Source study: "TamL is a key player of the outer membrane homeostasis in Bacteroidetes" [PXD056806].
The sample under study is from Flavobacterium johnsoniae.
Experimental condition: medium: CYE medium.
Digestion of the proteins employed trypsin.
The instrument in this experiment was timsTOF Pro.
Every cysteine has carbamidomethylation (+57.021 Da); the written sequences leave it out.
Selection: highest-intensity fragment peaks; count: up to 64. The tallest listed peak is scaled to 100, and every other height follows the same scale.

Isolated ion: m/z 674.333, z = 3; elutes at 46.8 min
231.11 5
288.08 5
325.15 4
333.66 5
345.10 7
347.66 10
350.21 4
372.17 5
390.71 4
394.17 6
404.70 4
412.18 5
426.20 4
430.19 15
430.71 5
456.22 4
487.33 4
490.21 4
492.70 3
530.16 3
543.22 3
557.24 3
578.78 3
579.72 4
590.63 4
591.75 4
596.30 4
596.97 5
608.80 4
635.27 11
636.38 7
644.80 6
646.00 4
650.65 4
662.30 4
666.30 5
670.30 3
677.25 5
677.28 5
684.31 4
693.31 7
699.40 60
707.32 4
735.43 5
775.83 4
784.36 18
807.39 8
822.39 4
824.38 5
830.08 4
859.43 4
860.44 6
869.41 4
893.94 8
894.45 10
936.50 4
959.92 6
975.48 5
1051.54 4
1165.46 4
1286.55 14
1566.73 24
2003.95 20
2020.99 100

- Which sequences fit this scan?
  AYHNAHLYDNSVYVLGGK
Certainty: very strong, 99%

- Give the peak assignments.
  precursor: 2020.99
b11: 1286.55
b11-NH3(2+): 635.27
b6(2+): 347.66
y16(2+) iso1: 894.45
b7: 807.39
y16(2+): 893.94
y6: 636.38
b12(2+): 693.31
b3: 372.17
b14(2+): 824.38
b6-NH3: 677.28
y7: 735.43
y17(2+): 975.48
y16(3+): 596.30
y17(3+): 650.65
b10-NH3(2+): 591.75
b12-H2O(2+): 684.31
y10: 1051.54
y9: 936.50
b5: 557.24